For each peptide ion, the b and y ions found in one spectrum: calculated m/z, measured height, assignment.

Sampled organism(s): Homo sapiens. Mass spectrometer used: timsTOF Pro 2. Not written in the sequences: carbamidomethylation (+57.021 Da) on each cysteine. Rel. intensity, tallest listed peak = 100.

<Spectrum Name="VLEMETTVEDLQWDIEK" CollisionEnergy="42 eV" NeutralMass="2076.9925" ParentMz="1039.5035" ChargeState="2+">
<mz>213.1598 342.2024 473.2428 504.2664 602.2854 690.3457 703.3331 804.3808 818.4043 903.4492 931.4883 1032.4918 1046.5153 1147.5187 1175.5579 1260.6028 1274.6263 1375.6740 1476.7217 1574.7407 1605.7643</mz>
<y>70 48 57 81 60 100 58 60 76 64 26 38 50 49 13 23 46 58 20 24 21</y>
<label>"b2" "b3" "b4" "y4" "b5" "y5" "b6" "b7" "y6" "b8" "y7" "b9" "y8" "b10" "y9" "b11" "y10" "y11" "y12" "b13" "y13"</label>
</Spectrum>

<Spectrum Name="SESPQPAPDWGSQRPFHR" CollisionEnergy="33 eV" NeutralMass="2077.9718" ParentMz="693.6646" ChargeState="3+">
<mz>217.0819 304.1139 529.2253 585.7994 691.8392 697.3151 727.3578 775.8842 839.9135 840.4587 888.4399 931.9559 984.5122 1170.5916</mz>
<y>20 5 25 74 56 37 100 50 55 25 73 49 56 30</y>
<label>"b2" "b3" "b5" "y9^2+" "y11^2+" "b7" "y12^2+" "y13^2+" "y14^2+" "y6" "y15^2+" "y16^2+" "y8" "y9"</label>
</Spectrum>

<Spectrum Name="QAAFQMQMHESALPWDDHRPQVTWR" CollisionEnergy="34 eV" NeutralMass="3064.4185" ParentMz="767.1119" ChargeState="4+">
<mz>271.1401 361.1983 418.2085 540.2965 597.8100 677.3076 786.4257 796.8895 853.4315 888.9501 932.4661 996.9874 1065.5168 1079.5857 1131.0371 1253.0630 1260.5867</mz>
<y>27 39 80 100 34 34 27 62 62 29 62 64 37 27 30 14 31</y>
<label>"b3" "y2" "b4" "y8^2+" "y9^2+" "b6" "y6" "y12^2+" "y13^2+" "y14^2+" "y15^2+" "y16^2+" "y17^2+" "y8" "y18^2+" "b21^2+" "y20^2+"</label>
</Spectrum>